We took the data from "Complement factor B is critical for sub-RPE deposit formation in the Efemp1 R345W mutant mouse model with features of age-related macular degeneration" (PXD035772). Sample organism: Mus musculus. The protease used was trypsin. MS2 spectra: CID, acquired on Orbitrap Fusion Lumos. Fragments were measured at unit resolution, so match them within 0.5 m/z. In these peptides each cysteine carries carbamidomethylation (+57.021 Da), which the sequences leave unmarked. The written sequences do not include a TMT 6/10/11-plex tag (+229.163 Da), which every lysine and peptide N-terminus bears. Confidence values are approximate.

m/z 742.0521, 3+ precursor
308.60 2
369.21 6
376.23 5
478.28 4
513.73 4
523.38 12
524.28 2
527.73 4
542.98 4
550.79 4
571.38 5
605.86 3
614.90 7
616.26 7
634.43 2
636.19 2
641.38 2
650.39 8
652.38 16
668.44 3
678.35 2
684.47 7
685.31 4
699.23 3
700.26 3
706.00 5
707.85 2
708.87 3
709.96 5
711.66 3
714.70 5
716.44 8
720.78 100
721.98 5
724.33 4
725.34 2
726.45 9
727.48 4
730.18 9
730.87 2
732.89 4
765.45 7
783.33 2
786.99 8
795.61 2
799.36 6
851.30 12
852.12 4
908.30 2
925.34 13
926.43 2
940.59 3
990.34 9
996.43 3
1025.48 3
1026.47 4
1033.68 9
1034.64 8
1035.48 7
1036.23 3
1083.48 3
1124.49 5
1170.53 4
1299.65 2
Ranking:
1. DRDQPNVSSACLEFK (99%)
Chemical formula: C89[13C]8H156N24[15N]2O31S
Theoretical neutral mass: 2223.1360 Da
Matched intensity: 37%
Backbone bonds with an ion: 10 of 14
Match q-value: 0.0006
Species: Mus musculus
Observed mass: 2223.134 Da
Order not shown by the fragments: R2-D3, Q4-V7
Labelled peaks:
376.23,y1
523.38,y2
652.38,y3
765.45,y4
996.43,y6
1083.48,y7
1170.53,y8
940.59,y14++
616.26,b3
308.60,b3++
527.73,b7++
571.38,b8++
614.90,b9++
1299.65,b10
650.39,b10++
730.18,b11++
786.99,b12++
851.30,b13++
634.43,y3-H2O
726.45,b4-H2O
1124.49,b8-NH3
925.34,y5 or b14++
524.28,y2 M+1
727.48,b4-H2O M+1